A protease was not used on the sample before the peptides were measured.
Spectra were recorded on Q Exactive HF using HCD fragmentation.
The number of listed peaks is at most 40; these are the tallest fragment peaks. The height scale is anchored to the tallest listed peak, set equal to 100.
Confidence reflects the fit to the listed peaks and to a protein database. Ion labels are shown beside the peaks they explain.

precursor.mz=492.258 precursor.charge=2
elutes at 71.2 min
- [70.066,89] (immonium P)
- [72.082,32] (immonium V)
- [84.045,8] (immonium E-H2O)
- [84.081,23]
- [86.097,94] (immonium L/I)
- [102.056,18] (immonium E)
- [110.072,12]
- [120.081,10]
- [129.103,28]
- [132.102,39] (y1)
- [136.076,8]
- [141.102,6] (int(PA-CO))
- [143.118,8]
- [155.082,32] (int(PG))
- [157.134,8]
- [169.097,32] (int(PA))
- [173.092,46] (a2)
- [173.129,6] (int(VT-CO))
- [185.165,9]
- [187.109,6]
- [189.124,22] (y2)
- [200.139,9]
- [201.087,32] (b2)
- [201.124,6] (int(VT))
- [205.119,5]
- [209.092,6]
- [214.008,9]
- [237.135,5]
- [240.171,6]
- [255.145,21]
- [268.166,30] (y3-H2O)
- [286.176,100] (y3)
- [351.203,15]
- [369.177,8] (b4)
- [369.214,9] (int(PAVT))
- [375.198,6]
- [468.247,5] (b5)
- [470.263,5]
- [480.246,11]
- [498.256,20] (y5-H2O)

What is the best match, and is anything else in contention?
  AEPAVTEPGL (99%)

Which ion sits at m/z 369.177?
Ion b4 is the peak at m/z 369.177: the first 4 residues (AEPA), charge 1+.

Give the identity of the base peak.
m/z 286.176: y3, the last 3 residues (PGL), charge 1+.

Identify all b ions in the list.
b2, b4 and b5.